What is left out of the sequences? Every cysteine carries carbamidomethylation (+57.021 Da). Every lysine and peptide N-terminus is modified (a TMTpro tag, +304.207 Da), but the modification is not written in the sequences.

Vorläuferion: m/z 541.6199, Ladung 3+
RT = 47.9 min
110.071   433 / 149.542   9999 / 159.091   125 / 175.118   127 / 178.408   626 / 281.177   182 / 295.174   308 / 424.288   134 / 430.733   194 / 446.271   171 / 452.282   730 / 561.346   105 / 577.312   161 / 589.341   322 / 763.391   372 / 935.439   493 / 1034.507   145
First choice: FHVGDWMGTIR
Estimated probability: 99%
PTMs: only the fixed ones; Elemental formula: C68[13C]7H112N18[15N]2O18S; Calculated monoisotopic mass: 1621.8360 Da; Precursor mass error: +1.2 ppm; Backbone bonds with an ion: 7 of 10; Protein match: Huntingtin (HTT, P42858); Residues: 785-795; Organism: Homo sapiens; Neutral mass: 1621.838 Da; Residues whose order the peaks leave open: G4-D5, G8-I10
Assigned peaks: [(175.12, "y1"), (446.27, "y4"), (577.31, "y5"), (763.39, "y6"), (935.44, "y8"), (1034.51, "y9"), (452.28, "b1"), (589.34, "b2"), (295.17, "b2++"), (430.73, "b5++"), (424.29, "a1"), (561.35, "a2"), (110.07, "immonium H"), (159.09, "immonium W")]

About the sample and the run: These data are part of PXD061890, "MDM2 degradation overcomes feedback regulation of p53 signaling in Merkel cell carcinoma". Biological source: Homo sapiens. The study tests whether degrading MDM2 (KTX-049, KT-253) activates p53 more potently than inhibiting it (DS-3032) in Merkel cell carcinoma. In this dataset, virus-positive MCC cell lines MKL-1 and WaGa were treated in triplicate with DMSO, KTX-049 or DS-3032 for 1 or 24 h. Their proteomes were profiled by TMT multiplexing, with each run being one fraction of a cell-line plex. For digestion, trypsin was used. Fragment spectra were generated by HCD and measured on Orbitrap Fusion Lumos.